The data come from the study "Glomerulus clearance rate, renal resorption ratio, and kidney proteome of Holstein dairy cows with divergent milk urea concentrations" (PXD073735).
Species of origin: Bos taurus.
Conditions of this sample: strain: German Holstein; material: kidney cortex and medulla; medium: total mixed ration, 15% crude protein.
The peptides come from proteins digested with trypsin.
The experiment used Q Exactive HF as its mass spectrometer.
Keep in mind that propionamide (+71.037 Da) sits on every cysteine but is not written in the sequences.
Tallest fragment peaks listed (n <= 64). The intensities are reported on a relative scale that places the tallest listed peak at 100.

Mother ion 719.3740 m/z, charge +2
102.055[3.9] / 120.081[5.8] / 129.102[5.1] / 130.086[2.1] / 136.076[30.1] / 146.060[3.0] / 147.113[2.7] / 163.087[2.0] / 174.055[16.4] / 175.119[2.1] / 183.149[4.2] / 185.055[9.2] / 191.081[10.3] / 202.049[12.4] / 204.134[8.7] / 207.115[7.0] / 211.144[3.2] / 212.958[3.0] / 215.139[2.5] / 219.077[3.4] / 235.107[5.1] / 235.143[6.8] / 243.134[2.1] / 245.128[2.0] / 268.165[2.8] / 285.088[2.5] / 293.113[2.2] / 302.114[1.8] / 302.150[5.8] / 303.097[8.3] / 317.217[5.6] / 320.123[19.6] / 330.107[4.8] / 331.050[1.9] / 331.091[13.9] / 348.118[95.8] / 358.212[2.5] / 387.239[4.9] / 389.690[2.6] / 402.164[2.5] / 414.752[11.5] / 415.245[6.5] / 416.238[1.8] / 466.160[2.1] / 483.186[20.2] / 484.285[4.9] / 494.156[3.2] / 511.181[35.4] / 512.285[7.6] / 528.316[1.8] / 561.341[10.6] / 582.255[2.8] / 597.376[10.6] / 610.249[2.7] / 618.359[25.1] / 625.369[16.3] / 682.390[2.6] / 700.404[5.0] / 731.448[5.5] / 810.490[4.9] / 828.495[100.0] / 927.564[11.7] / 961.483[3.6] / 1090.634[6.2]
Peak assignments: 147.11 y1; 204.13 y2; 317.22 y3; 561.34 y5; 618.36 y6; 731.45 y7; 828.50 y8; 414.75 y8(2+); 927.56 y9; 1090.63 y10; 348.12 b2; 511.18 b3; 610.25 b4; 129.10 y1-H2O; 130.09 y1-NH3; 330.11 b2-H2O; 191.08 a1; 320.12 a2; 483.19 a3; 582.26 a4; 183.15 PL-CO internal; 211.14 PL internal; 245.13 PF internal; 268.17 PLG internal; 293.11 EY internal; 302.15 GPF internal; 358.21 PFL internal; 512.29 PLGPF internal; 625.37 PLGPFL internal; 102.06 Imm-E; 120.08 Imm-F; 136.08 Imm-Y
Leading candidate: W(diox)EYVPLGPFLGK
Est. probability: 90%
Modified residues: dioxidation on W1
Calculated monoisotopic mass: 1436.7340 Da
Precursor mass error: -0.4 ppm
Share of listed intensity explained: 75%
Bond coverage: 9 of 11